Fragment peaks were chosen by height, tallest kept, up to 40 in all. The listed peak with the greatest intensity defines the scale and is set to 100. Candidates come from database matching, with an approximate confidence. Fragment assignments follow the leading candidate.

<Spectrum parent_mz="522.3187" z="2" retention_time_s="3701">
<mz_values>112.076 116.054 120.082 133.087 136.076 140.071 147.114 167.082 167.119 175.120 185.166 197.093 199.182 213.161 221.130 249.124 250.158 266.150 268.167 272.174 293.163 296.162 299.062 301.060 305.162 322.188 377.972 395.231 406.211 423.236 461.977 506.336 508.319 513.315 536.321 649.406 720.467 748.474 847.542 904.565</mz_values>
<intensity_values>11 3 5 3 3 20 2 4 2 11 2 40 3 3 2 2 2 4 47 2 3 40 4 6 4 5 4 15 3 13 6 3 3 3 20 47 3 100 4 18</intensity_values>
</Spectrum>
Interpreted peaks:
mz,ion
175.120,y1 +R
322.188,y2 +F
423.236,y3 +T
536.321,y4 +L
649.406,y5 +L
748.474,y6 +V
847.542,y7 +V
904.565,y8 +G
140.071,b1 +[Acetyl]-P
197.093,b2 +G
296.162,b3 +V
395.231,b4 +V
508.319,b5 +L
305.162,y2-NH3
406.211,y3-NH3
112.076,a1
268.167,a3
513.315,precursor-H2O 2+
185.166,int VL-CO
213.161,int VL
221.130,int TF-CO
249.124,int TF
120.082,imm(F)
Suggested sequence: [Acetyl]-PGVVLLTFR [0.99]
Modifications: acetylation on the N-terminus; Monoisotopic mass: 1042.6175 Da; Bond coverage: 8 of 8; Protein match: C-C motif chemokine 22 (CCL22, O00626); Precursor neutral mass: 1042.623 Da; Order taken from the database: none

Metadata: The sample was prepared from Homo sapiens. Protease: trypsin. Fragmentation | HCD.